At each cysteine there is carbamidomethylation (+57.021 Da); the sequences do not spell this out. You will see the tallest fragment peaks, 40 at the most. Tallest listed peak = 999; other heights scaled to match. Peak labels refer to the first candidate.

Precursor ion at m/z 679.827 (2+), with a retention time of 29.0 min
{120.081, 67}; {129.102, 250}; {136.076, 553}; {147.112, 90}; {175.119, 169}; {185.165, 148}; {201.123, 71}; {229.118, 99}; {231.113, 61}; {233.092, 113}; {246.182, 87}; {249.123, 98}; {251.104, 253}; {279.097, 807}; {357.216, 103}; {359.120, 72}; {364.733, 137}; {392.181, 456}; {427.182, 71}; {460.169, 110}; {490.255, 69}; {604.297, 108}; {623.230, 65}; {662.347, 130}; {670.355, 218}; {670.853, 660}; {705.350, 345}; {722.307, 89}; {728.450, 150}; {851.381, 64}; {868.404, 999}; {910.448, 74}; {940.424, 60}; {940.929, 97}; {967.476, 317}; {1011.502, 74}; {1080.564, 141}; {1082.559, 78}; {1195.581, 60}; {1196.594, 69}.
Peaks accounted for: 147.11 y1 +K | 246.18 y2 +V | 490.26 y4 +DE | 604.30 y5 +N | 705.35 y6 +T | 868.40 y7 +Y | 967.48 y8 +V | 1080.56 y9 +L | 1195.58 y10 +D | 279.10 b2 +YD | 392.18 b3 +L | 129.10 y1-18 | 357.22 y3-18 | 851.38 b7-18 | 251.10 a2 | 201.12 internal DL-28 | 229.12 internal DL | 359.12 internal NDE | 460.17 internal TNDE | 136.08 imm(Y) | 1196.59 y10 iso1
Best candidate: YDLVYTNDEVK
Assignment confidence: very high
Chemical formula: C61H91N13O22
Calculated mass: 1357.6402 Da
Backbone bonds with an ion: 9 of 10

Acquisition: Digestion enzyme: trypsin. Fragmentation was carried out by HCD, with Q Exactive HF as the instrument.